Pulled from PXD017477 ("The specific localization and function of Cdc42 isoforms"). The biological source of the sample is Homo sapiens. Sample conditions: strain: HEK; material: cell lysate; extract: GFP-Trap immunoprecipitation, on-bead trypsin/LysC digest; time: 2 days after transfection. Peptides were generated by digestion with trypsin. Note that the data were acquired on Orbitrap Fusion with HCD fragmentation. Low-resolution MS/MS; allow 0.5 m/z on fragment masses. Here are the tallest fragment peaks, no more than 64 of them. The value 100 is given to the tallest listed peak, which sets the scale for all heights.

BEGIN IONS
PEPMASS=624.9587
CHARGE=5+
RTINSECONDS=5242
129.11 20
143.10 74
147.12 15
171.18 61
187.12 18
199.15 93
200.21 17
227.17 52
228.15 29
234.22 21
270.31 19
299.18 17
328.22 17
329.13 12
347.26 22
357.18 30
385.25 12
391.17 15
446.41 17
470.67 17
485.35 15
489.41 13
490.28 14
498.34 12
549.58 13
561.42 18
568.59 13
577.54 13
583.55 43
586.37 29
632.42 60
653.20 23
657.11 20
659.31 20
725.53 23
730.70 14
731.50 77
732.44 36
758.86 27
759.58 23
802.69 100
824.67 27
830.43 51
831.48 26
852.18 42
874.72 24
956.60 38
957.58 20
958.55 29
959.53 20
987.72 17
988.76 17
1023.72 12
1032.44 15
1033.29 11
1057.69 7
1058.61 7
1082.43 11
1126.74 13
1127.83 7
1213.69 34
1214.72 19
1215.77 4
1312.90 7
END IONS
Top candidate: LLTPSIHLISGHAHVVSQTAVQVVADVLSK isolated at M+1
Match confidence: 90%
PTMs: none | From protein: Serine/threonine-protein kinase mTOR (MTOR, P42345) | Organism: Homo sapiens | Observed mass: 3119.757 Da (M+1 peak) | Order taken from the database: P4-A20
Fragment annotation:
129.11 y1-H2O
147.12 y1
199.15 a2
227.17 b2
234.22 y2
328.22 b3
347.26 y3
446.41 y4
561.42 y5
632.42 y6
731.50 y7
732.44 y7 iso1
830.43 y8
831.48 y8 iso1
958.55 y9
959.53 y9 iso1
987.72 b19-H2O^2
1032.44 b20^2
1312.90 a13